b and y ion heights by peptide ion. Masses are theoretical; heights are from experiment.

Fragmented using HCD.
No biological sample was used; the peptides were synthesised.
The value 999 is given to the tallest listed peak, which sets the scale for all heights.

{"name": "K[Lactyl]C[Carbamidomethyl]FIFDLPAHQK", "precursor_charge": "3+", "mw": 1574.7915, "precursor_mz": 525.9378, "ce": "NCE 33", "peaks": [[147.11,246,"y(1)"],[275.17,87,"y(2)"],[290.66,430,"y(5)^2"],[347.21,53,"y(6)^2"],[412.23,260,"y(3)"],[478.25,15,"y(8)^2"],[483.27,177,"y(4)"],[580.32,999,"y(5)"],[608.33,17,"y(10)^2"],[693.40,123,"y(6)"],[808.43,113,"y(7)"],[955.50,67,"y(8)"],[1068.58,24,"y(9)"]]}

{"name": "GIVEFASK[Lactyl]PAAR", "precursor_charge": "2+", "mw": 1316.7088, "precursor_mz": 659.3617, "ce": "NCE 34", "peaks": [[171.11,360,"b(2)"],[175.12,194,"y(1)"],[246.16,70,"y(2)"],[270.18,258,"b(3)"],[351.20,16,"y(6)^2"],[386.72,24,"y(7)^2"],[399.22,86,"b(4)"],[414.25,704,"y(4)"],[460.25,18,"y(8)^2"],[501.27,15,"b(9)^2"],[546.29,20,"b(5)"],[572.31,11,"b(11)^2"],[614.36,195,"y(5)"],[701.39,723,"y(6)"],[772.43,903,"y(7)"],[919.50,999,"y(8)"],[1048.54,690,"y(9)"],[1147.61,167,"y(10)"]]}

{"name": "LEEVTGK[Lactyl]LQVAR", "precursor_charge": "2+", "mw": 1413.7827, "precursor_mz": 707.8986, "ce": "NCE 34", "peaks": [[175.12,221,"y(1)"],[243.13,503,"b(2)"],[246.16,103,"y(2)"],[345.22,70,"y(3)"],[372.18,344,"b(3)"],[471.24,43,"b(4)"],[472.78,31,"y(8)^2"],[473.28,144,"y(4)"],[572.29,12,"b(5)"],[586.37,246,"y(5)"],[629.31,10,"b(6)"],[786.48,116,"y(6)"],[843.50,600,"y(7)"],[944.55,999,"y(8)"],[1043.62,353,"y(9)"],[1172.66,393,"y(10)"],[1301.71,52,"y(11)"]]}

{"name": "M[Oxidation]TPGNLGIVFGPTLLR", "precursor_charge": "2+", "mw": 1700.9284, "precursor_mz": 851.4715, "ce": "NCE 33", "peaks": [[175.12,501,"y(1)"],[249.09,195,"b(2)"],[599.39,78,"y(5)"],[656.41,354,"y(6)"],[727.43,174,"y(14)^2"],[803.48,674,"y(7)"],[902.55,667,"y(8)"],[1015.63,245,"y(9)"],[1072.65,999,"y(10)"],[1185.74,200,"y(11)"],[1299.78,77,"y(12)"],[1356.80,101,"y(13)"],[1453.85,534,"y(14)"]]}

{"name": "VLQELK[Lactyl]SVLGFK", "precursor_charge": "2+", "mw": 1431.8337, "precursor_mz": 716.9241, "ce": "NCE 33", "peaks": [[147.11,604,"y(1)"],[213.16,397,"b(2)"],[294.18,242,"y(2)"],[341.22,323,"b(3)"],[351.20,732,"y(3)"],[464.29,465,"y(4)"],[470.26,221,"b(4)"],[482.30,234,"y(8)^2"],[650.39,999,"y(6)"],[850.50,585,"y(7)"],[963.59,491,"y(8)"],[1092.63,527,"y(9)"],[1220.69,446,"y(10)"]]}

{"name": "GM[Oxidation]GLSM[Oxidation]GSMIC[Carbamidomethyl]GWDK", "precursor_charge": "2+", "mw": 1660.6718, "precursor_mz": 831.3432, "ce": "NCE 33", "peaks": [[147.11,678,"y(1)"],[205.06,472,"b(2)"],[262.09,999,"b(3)"],[262.14,805,"y(2)"],[505.24,260,"y(4)"]]}

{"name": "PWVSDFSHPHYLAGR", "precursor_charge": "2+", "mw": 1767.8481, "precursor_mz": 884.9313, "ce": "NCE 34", "peaks": [[175.12,147,"y(1)"],[232.14,76,"y(2)"],[284.14,594,"b(2)"],[303.18,80,"y(3)"],[383.21,105,"b(3)"],[407.22,22,"y(7)^2"],[416.26,121,"y(4)"],[475.75,27,"y(8)^2"],[579.32,70,"y(5)"],[585.27,99,"b(5)"],[650.32,31,"y(11)^2"],[693.83,55,"y(12)^2"],[716.38,72,"y(6)"],[732.34,28,"b(6)"],[743.37,145,"y(13)^2"],[813.44,999,"y(7)"],[819.37,20,"b(7)"],[836.40,91,"y(14)^2"],[950.50,240,"y(8)"],[956.43,109,"b(8)"],[1037.53,197,"y(9)"],[1184.60,265,"y(10)"],[1299.62,137,"y(11)"],[1353.60,30,"b(11)"],[1386.65,512,"y(12)"],[1485.72,333,"y(13)"]]}

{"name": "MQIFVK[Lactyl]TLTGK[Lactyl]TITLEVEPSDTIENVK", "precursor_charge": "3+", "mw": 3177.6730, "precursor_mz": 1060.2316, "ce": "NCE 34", "peaks": [[147.11,337,"y(1)"],[246.18,78,"y(2)"],[260.11,527,"b(2)"],[360.22,153,"y(3)"],[373.19,255,"b(3)"],[489.27,200,"y(4)"],[501.76,108,"y(9)^2"],[619.33,237,"b(5)"],[703.40,96,"y(6)"],[819.44,207,"b(6)"],[1002.51,999,"y(9)"],[1033.58,108,"b(8)"],[1131.55,292,"y(10)"],[1230.62,334,"y(11)"],[1359.66,274,"y(12)"],[1573.80,138,"y(14)"]]}

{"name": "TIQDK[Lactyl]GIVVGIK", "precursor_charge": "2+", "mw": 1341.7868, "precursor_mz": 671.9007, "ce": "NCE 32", "peaks": [[147.11,657,"y(1)"],[215.14,703,"b(2)"],[260.20,177,"y(2)"],[317.22,695,"y(3)"],[343.20,141,"b(3)"],[343.23,12,"y(7)^2"],[416.29,414,"y(4)"],[443.29,50,"y(8)^2"],[500.81,28,"y(9)^2"],[515.36,433,"y(5)"],[564.83,108,"y(10)^2"],[628.44,92,"y(6)"],[658.34,20,"b(5)"],[685.46,999,"y(7)"],[715.36,38,"b(6)"],[828.45,60,"b(7)"],[885.58,330,"y(8)"],[1000.60,712,"y(9)"],[1026.58,8,"b(9)"],[1128.66,544,"y(10)"],[1196.69,28,"b(11)"]]}